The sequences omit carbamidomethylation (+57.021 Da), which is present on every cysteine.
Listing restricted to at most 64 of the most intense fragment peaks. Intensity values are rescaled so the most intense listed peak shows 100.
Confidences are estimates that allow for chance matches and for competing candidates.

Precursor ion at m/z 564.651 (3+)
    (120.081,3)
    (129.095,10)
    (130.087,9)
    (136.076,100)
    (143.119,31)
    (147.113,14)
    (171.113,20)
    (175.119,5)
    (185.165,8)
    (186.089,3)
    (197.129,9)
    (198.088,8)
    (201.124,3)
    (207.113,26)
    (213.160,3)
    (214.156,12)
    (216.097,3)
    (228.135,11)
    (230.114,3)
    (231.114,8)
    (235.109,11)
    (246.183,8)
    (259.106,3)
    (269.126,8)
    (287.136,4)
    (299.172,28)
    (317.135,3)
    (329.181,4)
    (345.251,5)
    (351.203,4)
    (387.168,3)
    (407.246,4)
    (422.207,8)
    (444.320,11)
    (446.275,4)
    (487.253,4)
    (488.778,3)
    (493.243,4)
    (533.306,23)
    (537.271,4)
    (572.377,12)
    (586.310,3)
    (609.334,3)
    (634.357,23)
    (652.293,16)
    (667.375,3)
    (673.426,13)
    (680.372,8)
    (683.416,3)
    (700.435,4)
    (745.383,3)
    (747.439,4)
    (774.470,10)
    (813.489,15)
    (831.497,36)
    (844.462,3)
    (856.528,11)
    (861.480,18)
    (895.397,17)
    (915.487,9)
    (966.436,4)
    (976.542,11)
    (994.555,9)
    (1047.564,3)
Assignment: AVQIGGTAYGTTQVVVK
ID confidence: 0.99
Also possible: n/a
Mods: none
Molecular formula: C75H126N20O24
Bonds covered: 12 of 16
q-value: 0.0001
Taxon: Brucella abortus
Peak labels:
* 136.076 = immonium Y
* 831.497 = y8
* 143.119 = a2
* 299.172 = b3
* 207.113 = int(AY-CO)
* 533.306 = y10²⁺
* 171.113 = b2
* 813.489 = y8-H2O
* 147.113 = y1
* 673.426 = y6
* 572.377 = y5
* 235.109 = int(AY)
* 228.135 = int(VQ)
* 976.542 = y9-H2O
* 444.320 = y4
* 774.470 = y7
* 130.087 = y1-NH3
* 994.555 = y9
* 680.372 = b8-H2O
* 198.088 = int(GGT-H2O)
* 246.183 = y2
* 345.251 = y3
* 407.246 = y8-H2O²⁺
* 329.181 = int(TQV)
* 287.136 = int(GGTA)
* 609.334 = b7-H2O
* 488.778 = y9-H2O²⁺
* 230.114 = int(TQ)
* 216.097 = int(GGT)

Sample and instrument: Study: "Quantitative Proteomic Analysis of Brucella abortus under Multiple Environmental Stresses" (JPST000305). Organism(s): Brucella abortus. Recorded for this sample: strain: 104-M; material: cells. The protease here was trypsin. Source instrument: Q Exactive.